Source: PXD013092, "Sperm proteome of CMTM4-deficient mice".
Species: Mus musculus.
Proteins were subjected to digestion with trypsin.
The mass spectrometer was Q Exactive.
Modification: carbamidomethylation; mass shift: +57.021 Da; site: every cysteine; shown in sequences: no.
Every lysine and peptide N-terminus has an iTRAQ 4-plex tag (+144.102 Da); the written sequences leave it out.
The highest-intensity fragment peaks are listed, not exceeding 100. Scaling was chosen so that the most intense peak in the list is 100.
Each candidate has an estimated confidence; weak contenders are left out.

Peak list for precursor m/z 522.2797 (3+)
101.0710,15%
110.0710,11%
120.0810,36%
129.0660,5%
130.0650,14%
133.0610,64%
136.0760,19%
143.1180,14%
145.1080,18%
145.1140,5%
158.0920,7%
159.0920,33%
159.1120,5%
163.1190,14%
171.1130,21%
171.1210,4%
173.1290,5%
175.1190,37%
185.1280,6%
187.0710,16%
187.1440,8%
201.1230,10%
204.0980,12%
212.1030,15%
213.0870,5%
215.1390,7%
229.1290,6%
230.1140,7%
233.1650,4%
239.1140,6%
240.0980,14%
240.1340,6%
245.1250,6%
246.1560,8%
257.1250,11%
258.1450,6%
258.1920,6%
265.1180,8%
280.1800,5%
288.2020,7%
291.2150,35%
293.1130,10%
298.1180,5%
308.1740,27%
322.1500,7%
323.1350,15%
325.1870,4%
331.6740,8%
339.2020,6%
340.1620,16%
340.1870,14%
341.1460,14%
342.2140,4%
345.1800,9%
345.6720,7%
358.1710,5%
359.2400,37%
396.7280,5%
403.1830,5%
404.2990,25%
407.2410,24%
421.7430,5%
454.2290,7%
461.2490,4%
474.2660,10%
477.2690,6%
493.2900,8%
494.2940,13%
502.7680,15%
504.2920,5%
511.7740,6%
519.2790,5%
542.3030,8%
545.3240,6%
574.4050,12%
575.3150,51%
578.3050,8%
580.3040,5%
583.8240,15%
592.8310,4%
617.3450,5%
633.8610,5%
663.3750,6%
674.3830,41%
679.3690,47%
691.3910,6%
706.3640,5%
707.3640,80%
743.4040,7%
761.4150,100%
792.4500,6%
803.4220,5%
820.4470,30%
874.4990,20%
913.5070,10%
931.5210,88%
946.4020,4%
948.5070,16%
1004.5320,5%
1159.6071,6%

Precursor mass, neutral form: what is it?
(m/z − 1.00728) × 3 = 1563.817 Da.

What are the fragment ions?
[(101.07, "Imm-Q"), (133.06, "y1"), (136.08, "Imm-Y"), (145.11, "intact tag"), (159.09, "Imm-W"), (187.07, "y2-NH3"), (204.10, "y2"), (257.13, "y3-H2O"), (280.18, "a1"), (308.17, "b1"), (340.16, "QQT-H2O internal"), (358.17, "QQT internal"), (407.24, "b2"), (493.29, "a3"), (679.37, "a4"), (707.36, "b4"), (792.45, "a5"), (803.42, "b5-NH3"), (820.45, "b5"), (948.51, "b6"), (1159.61, "b8-H2O")]

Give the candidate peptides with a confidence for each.
YVNWIQQTIAAN
How sure: very strong, 99%

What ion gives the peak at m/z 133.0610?
The signal at m/z 133.0610 corresponds to y1, namely the last residue (N), charge 1+.